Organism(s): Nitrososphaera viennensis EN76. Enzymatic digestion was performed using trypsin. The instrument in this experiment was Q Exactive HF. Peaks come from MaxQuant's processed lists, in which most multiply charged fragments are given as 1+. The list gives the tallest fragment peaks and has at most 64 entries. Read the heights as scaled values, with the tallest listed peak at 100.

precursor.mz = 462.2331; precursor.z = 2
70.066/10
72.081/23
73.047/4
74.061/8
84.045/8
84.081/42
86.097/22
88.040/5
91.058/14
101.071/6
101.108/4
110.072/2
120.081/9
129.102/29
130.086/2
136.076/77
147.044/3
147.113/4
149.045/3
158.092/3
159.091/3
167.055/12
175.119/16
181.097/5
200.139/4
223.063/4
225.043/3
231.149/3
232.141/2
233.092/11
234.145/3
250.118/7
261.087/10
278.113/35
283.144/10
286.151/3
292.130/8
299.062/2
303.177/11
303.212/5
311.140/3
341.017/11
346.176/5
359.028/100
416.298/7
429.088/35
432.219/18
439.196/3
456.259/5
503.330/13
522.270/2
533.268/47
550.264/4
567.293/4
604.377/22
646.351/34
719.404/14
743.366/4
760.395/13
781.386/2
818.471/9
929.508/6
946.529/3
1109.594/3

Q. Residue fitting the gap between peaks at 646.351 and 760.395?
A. That is a gap of 114.044, so it matches asparagine (N) (residue mass 114.043).

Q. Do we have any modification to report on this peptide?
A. None.

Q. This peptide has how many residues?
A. Length: 8 residues.

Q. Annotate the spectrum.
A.
m/z 74.061: immonium T
m/z 84.045: immonium E-H2O
m/z 86.097: immonium L/I
m/z 136.076: immonium Y
m/z 158.092: y1-NH3
m/z 175.119: y1
m/z 232.141: y2
m/z 250.118: a2
m/z 261.087: b2-NH3
m/z 278.113: b2
m/z 286.151: y3-NH3
m/z 303.177: y3
m/z 432.219: y4
m/z 533.268: y5
m/z 646.351: y6
m/z 743.366: y7-NH3
m/z 760.395: y7

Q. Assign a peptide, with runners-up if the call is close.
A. YNITEAGR (0.99)

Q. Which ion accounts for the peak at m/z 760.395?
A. The ion y7 gives the peak at m/z 760.395; it corresponds to the last 7 residues (NITEAGR), charge 1+.

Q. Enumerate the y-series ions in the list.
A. y1, y2, y3, y4, y5, y6 and y7.

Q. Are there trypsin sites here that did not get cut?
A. None present.

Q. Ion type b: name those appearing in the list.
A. b2.